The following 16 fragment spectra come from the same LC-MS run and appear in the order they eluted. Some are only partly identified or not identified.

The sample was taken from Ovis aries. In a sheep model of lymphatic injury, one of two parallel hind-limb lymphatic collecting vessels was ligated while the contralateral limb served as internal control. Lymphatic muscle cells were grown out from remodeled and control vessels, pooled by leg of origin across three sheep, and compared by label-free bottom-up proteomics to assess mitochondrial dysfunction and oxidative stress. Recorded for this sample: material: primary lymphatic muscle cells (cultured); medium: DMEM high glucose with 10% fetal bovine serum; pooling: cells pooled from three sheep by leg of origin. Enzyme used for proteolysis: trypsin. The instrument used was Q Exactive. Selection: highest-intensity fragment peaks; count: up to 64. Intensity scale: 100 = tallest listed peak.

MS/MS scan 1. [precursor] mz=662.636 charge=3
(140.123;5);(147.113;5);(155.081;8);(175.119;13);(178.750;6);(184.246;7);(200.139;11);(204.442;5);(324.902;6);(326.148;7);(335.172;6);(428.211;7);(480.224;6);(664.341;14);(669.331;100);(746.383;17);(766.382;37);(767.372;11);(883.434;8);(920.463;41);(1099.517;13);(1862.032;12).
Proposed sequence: unknown

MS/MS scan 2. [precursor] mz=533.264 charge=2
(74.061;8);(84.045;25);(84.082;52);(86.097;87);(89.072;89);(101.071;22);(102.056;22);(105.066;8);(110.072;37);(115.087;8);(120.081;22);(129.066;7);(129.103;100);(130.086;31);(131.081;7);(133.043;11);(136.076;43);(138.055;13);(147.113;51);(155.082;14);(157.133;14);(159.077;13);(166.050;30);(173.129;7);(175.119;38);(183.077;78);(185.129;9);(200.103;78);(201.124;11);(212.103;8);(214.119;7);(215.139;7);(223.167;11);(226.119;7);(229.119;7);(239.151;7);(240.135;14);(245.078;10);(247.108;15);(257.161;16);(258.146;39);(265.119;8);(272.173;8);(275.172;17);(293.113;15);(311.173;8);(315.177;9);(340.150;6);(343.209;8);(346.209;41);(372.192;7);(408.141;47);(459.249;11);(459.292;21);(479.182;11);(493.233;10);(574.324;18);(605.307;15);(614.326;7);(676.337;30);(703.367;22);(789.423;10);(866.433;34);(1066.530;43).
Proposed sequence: AQYEDIAQK
Posterior probability: 98%
PTMs: none | Share of listed intensity explained: 57% | Bonds covered: 7 of 8 | Order taken from the database: A1-Q2
Peak identities: {"y1": 147.113, "y2": 275.172, "y3": 346.209, "y4": 459.292, "y5": 574.324, "y6": 703.367, "y7": 866.433, "b2": 200.103, "y1-H2O": 129.103, "y1-NH3": 130.086, "y2-H2O": 257.161, "y2-NH3": 258.146, "b2-NH3": 183.077, "int YED": 408.141, "imm. E-H2O": 84.045, "imm. K-NH3": 84.082, "imm. L/I": 86.097, "imm. Q": 101.071, "imm. E": 102.056, "imm. Y": 136.076}

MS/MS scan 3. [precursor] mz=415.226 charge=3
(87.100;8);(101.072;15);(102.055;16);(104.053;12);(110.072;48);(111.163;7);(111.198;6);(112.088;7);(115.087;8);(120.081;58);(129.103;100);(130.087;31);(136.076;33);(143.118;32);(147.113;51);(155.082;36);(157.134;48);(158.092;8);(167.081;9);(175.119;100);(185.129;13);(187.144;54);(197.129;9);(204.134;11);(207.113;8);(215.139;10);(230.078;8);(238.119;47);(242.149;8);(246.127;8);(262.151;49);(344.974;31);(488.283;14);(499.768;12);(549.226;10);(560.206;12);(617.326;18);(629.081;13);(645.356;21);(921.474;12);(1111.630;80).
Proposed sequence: unknown

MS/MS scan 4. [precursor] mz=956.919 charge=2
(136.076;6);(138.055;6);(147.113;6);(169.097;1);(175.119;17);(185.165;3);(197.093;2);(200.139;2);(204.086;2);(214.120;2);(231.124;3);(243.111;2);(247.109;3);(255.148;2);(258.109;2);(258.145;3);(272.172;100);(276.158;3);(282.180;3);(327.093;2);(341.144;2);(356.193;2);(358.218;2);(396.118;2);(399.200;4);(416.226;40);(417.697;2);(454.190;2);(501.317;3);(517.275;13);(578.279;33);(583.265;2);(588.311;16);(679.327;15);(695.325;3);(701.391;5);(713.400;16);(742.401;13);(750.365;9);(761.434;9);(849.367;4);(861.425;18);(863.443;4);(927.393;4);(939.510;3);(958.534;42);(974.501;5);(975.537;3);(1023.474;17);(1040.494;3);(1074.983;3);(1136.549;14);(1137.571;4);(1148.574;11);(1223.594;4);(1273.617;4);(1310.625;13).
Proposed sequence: unknown

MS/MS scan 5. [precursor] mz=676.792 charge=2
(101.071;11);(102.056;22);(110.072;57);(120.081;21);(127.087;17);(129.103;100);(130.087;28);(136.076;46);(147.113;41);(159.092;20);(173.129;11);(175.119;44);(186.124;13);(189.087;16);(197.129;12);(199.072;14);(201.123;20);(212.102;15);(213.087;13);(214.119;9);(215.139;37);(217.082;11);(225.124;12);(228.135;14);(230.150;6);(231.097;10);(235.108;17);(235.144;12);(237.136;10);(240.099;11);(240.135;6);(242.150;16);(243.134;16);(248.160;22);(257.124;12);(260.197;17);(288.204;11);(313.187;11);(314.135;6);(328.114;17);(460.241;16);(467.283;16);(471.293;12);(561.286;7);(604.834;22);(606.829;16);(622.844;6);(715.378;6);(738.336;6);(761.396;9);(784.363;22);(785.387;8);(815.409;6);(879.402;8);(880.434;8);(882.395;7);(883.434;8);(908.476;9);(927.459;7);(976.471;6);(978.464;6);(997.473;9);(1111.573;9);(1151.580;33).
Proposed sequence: DTEQVDNWMSK
Posterior probability: 60%
Other contenders: other, 40%
Peak identities: {"y1": 147.113, "y7": 879.402, "b2": 217.082, "y1-H2O": 129.103, "y1-NH3": 130.087, "b2-H2O": 199.072, "b3-H2O": 328.114, "a2": 189.087, "imm. Q": 101.071, "imm. E": 102.056, "imm. W": 159.092}

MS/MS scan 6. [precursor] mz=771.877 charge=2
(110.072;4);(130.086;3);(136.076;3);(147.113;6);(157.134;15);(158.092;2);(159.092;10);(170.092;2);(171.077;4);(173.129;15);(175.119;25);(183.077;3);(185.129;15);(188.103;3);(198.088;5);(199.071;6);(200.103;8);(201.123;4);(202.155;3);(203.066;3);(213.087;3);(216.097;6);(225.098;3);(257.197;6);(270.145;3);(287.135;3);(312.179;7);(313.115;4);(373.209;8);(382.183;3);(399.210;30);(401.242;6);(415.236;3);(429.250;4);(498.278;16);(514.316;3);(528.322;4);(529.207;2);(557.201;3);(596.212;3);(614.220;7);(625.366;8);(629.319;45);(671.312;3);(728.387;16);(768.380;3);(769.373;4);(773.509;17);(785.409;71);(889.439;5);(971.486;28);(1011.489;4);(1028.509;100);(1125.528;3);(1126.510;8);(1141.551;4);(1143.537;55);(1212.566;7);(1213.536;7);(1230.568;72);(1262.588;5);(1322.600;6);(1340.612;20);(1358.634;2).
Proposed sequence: no confident match

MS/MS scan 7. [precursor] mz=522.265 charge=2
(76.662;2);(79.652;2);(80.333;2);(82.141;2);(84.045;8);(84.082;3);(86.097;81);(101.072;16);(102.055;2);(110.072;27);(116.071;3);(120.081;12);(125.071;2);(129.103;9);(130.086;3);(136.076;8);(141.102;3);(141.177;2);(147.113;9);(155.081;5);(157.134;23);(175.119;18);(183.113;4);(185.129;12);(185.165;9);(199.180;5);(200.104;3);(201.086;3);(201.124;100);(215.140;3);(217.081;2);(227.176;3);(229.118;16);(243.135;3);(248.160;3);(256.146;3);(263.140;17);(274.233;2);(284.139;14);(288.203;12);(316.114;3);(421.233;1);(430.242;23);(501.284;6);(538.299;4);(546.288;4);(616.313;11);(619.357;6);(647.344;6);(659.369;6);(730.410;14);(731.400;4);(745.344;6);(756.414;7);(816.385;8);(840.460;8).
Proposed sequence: unidentified

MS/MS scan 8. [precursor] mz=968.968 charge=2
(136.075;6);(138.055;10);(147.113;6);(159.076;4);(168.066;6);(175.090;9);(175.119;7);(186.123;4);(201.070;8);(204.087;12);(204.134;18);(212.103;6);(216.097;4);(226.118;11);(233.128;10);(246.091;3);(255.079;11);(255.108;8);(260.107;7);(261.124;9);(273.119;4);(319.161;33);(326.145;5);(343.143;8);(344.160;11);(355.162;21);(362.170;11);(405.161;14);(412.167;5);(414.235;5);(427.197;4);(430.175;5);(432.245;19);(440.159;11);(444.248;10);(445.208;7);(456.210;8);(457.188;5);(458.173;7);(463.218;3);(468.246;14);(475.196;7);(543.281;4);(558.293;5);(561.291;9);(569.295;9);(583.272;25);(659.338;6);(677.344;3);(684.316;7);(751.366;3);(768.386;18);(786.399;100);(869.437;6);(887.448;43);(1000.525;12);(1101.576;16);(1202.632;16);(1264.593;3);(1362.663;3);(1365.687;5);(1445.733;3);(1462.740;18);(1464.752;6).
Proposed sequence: no confident match

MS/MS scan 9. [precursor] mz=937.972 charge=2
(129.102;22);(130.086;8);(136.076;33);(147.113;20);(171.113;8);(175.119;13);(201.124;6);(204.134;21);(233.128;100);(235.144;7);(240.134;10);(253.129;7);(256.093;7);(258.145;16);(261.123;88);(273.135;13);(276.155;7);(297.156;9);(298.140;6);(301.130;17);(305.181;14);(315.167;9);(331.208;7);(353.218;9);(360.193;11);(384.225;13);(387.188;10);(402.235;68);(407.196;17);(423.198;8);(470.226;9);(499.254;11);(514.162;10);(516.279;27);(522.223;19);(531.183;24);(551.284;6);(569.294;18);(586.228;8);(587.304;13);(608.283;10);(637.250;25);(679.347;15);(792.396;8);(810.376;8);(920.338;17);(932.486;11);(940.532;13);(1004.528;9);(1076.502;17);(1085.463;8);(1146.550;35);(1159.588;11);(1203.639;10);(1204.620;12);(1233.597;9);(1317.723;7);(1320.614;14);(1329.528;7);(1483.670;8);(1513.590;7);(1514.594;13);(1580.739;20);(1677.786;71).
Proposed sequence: none found

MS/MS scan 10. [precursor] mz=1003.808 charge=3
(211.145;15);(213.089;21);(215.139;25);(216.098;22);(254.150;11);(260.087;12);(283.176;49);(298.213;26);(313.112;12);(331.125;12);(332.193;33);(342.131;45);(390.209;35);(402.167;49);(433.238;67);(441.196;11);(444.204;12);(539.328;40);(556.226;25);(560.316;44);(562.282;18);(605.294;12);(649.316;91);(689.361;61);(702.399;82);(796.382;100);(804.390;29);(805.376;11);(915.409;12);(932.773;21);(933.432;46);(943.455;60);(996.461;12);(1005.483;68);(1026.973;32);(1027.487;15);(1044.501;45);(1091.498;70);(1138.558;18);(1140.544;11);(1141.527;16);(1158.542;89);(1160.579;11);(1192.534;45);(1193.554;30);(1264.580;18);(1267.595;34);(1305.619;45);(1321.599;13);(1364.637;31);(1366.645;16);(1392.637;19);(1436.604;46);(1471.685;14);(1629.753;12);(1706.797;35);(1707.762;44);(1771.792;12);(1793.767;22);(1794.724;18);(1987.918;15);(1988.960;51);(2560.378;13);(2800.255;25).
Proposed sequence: no peptide assigned

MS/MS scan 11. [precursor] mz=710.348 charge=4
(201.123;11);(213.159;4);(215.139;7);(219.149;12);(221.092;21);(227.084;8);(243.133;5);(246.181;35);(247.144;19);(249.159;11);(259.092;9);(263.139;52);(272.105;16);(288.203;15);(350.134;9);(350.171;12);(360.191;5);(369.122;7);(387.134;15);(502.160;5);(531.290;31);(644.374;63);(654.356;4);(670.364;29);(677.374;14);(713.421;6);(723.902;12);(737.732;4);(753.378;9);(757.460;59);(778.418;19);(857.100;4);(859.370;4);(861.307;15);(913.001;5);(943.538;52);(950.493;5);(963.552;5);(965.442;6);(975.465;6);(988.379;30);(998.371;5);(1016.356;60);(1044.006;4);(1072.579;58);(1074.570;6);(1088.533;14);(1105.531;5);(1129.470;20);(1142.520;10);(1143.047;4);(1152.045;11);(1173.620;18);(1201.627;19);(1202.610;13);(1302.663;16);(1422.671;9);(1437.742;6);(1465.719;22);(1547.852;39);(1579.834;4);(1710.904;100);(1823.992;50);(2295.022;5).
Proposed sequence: not identified

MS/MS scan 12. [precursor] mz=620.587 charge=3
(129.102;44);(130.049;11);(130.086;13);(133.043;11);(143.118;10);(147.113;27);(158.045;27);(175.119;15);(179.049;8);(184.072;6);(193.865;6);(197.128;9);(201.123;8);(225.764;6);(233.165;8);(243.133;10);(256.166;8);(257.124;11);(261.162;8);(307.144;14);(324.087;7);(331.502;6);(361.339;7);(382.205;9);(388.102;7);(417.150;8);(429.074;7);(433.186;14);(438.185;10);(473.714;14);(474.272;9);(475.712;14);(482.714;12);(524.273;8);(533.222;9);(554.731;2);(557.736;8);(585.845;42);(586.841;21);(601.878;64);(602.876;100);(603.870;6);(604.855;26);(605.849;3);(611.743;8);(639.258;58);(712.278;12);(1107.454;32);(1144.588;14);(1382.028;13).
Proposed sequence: no reliable match

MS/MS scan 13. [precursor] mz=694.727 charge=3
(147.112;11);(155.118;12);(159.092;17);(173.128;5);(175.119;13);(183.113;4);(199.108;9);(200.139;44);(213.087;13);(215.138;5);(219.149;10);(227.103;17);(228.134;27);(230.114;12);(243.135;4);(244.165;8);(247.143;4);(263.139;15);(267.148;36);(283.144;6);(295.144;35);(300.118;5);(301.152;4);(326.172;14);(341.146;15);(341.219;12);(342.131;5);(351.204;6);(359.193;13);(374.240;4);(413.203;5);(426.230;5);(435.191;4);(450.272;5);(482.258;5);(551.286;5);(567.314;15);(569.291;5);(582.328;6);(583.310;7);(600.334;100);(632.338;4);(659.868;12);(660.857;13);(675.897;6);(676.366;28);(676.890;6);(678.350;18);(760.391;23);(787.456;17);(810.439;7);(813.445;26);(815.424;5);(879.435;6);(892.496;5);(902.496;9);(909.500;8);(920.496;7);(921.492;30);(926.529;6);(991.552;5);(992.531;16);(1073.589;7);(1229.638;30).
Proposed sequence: no confident match

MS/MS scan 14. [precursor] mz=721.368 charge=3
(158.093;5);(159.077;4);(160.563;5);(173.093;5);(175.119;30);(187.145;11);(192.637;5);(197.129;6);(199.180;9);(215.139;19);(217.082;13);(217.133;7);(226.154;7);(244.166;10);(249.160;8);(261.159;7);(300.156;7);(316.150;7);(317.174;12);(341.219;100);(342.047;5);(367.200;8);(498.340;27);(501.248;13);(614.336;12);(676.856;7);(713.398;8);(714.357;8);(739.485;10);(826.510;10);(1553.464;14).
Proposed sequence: unknown
Some peaks fit a peptide that may have been co-isolated: TDVNKIEEFLEEVLC[+57.0215]PPK/3 at m/z 720.70, with b2 217.082, y2 244.166, b3 316.150, y3 341.219, y4 501.248, y5 614.336, y6 713.398

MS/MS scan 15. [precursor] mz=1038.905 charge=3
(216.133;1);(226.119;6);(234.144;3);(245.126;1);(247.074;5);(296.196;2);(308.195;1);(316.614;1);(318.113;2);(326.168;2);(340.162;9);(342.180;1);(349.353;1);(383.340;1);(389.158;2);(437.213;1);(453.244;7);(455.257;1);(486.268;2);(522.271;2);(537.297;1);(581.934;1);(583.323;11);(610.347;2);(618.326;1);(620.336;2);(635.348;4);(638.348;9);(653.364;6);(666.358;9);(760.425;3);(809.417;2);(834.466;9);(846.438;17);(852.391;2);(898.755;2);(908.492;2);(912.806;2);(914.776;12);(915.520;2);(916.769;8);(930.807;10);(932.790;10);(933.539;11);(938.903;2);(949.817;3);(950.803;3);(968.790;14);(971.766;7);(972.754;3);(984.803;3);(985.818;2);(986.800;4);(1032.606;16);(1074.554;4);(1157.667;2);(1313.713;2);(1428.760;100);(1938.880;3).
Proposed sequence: no confident match

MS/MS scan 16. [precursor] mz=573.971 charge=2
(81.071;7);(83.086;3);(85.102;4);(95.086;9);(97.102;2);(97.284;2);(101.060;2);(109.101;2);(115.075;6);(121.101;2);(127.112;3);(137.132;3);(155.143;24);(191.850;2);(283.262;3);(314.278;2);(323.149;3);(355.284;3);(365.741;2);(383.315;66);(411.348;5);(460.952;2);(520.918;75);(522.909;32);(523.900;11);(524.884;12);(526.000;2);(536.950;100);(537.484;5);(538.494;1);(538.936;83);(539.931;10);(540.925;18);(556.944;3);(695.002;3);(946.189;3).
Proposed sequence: unassigned